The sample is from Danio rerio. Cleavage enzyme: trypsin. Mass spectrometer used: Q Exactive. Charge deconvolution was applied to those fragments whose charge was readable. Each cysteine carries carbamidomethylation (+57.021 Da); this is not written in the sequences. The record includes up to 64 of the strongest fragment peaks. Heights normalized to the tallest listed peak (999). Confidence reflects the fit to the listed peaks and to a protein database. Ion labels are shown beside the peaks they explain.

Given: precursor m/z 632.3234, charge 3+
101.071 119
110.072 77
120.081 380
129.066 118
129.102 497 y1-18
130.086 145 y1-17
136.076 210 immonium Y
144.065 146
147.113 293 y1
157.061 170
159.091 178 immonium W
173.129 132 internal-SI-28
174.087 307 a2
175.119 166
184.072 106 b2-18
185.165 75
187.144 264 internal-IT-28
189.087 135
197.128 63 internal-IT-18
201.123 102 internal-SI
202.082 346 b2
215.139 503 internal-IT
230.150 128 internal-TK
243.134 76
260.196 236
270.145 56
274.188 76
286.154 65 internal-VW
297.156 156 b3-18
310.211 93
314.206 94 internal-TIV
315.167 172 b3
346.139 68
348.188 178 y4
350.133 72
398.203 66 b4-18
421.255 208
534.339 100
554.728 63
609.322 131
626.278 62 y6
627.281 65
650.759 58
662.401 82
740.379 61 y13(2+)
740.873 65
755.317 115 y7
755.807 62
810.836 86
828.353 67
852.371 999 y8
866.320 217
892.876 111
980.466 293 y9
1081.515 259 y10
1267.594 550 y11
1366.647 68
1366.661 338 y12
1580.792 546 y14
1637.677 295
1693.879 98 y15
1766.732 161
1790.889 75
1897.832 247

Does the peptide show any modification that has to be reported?
None.

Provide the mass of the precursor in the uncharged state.
The m/z less the proton mass (1.00728), all multiplied by 3, is 1893.948 Da.

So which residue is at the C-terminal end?
The residue is lysine (K).

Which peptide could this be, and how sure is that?
NSITIVWTKPEYDGGSK
Confidence in the match: 0.99

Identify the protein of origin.
Titin isoform X1 (ttn.1, A0AC58GHJ4), residues 16778 to 16794.